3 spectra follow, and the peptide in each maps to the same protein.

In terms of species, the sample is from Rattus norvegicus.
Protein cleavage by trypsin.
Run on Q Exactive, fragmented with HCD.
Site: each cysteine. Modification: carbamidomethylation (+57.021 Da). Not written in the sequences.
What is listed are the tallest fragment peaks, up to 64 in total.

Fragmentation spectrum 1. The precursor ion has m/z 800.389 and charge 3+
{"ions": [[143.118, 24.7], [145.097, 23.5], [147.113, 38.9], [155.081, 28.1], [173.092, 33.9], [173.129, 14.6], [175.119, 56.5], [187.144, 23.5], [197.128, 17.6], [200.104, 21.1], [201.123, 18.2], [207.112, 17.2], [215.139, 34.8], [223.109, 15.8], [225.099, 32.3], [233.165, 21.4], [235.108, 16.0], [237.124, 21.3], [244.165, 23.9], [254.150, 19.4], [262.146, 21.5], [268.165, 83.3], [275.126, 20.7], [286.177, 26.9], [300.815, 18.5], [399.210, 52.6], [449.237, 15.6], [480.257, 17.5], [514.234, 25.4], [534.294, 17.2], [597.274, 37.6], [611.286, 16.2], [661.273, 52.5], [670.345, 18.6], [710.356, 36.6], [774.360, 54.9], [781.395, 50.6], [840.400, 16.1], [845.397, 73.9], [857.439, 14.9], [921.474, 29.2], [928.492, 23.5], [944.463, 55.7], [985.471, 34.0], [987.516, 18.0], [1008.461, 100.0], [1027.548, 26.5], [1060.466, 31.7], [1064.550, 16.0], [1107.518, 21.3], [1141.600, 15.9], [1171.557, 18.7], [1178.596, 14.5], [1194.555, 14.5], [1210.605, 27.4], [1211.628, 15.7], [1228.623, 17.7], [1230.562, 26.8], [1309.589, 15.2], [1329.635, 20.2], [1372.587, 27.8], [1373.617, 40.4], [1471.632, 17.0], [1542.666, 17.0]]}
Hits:
  ATLYALSHAVNSYYAIM(ox)DHSR (0.99)
Peak annotations: 1008.461 = y8; 268.165 = b3-18; 845.397 = y7; 175.119 = y1; 944.463 = y8-64; 774.360 = y6; 399.210 = y3; 661.273 = y5; 781.395 = y7-64; 597.274 = y5-64; 710.356 = y6-64; 215.139 = internal TL; 173.092 = b2; 225.099 = internal SH; 155.081 = b2-18; 1372.587 = y11; 1210.605 = b12-18; 286.177 = b3; 1027.548 = b10; 514.234 = y4; 187.144 = internal TL-28; 928.492 = b9; 145.097 = a2; 262.146 = y2; 1107.518 = y9-64; 201.123 = internal LS; 1228.623 = b12; 197.128 = internal TL-18; 207.112 = internal YA-28; 840.400 = y14^2; 235.108 = internal YA; 1141.600 = b11; 1211.628 = b12-17; 449.237 = b4; 857.439 = b8; 173.129 = internal LS-28; 1194.555 = y10-64

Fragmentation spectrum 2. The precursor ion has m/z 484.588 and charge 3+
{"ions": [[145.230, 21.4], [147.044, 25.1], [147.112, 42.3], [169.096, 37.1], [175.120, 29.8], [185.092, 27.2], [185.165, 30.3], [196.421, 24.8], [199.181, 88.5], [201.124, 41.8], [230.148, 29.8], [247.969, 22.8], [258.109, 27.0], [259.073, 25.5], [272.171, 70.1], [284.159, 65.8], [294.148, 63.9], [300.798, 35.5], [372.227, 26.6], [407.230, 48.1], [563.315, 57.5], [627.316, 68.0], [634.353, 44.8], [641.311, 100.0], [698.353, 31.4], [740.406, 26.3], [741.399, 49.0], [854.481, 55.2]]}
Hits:
  SPVLEDIAGYLM(ox)K (0.99)
Peak annotations: 641.311 = b6; 627.316 = y5; 284.159 = b3; 294.148 = y2; 563.315 = y5-64; 407.230 = y3; 634.353 = y6-64; 147.112 = y1; 698.353 = y6; 230.148 = y2-64; 185.092 = b2

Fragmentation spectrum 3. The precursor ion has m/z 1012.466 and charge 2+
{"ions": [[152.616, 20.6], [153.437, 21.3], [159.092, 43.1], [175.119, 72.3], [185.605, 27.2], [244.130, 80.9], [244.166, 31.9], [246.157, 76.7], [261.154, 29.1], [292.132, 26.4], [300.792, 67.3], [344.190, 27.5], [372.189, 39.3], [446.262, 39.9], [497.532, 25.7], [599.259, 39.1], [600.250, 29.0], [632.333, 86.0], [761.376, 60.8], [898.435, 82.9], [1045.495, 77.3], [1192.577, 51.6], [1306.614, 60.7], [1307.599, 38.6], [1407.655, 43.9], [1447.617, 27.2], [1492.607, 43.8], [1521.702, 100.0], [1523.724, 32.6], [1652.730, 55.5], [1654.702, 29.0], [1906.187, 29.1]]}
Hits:
  SGVQMNTNFFHESGLEAR (0.99)
Peak annotations: 1521.702 = y13; 632.333 = y6; 898.435 = y8; 244.130 = b3; 1045.495 = y9; 246.157 = y2; 175.119 = y1; 761.376 = y7; 1306.614 = y11; 1652.730 = y14; 1192.577 = y10; 1407.655 = y12; 372.189 = b4; 599.259 = b6-18; 600.250 = b6-17; 344.190 = a4

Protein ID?
Apolipoprotein B-100 (Apob, Q7TMA5).